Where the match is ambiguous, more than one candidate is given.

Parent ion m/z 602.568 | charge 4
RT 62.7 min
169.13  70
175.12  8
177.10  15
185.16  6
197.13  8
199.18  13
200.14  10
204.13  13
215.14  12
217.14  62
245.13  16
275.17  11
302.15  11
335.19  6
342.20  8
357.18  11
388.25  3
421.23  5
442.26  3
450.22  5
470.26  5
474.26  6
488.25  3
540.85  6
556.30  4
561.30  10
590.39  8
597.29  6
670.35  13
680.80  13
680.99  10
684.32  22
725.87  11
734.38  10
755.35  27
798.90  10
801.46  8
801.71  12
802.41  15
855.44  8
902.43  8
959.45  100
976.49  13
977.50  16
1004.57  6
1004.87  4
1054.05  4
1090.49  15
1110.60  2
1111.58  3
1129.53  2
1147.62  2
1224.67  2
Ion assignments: [(561.30, "y4"), (1111.58, "y9"), (556.30, "y9^2"), (1224.67, "y10"), (670.35, "y11^2"), (734.38, "y12^2"), (798.90, "y13^2"), (855.44, "y14^2"), (357.18, "b3"), (470.26, "b4"), (802.41, "b14^2"), (725.87, "y12-NH3^2"), (215.14, "a2"), (442.26, "a4")]
Matches:
- LENIVELEQDLGHLKDEREK (99%)
Modified residues: none
Formula: C103H171N29O37
Calculated mass: 2406.2391 Da
Cleavages seen: 10 of 19
From protein: Nuclear factor erythroid 2-related factor 2 (Nfe2l2, Q60795)
Precursor neutral mass: 2406.243 Da
Residues the ladder does not order: L1-N3, V5-E6, G12-L14, K15-D16, E17-K20
Another precursor seems to contribute: LMGFASFDSTK [z=2] - b2 245.13, b3 302.15, y3 335.19, y4 450.22, y5 597.29, y6 684.32, y7 755.35, y8 902.43, y9 959.45, y10 1090.49

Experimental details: This sample is of Mus musculus origin. Sample details: material: nuclear extract; extract: GFP-trap immunoprecipitate. Cleaved with trypsin. The measurements used Q Exactive HF-X as the mass spectrometer and HCD for fragmentation.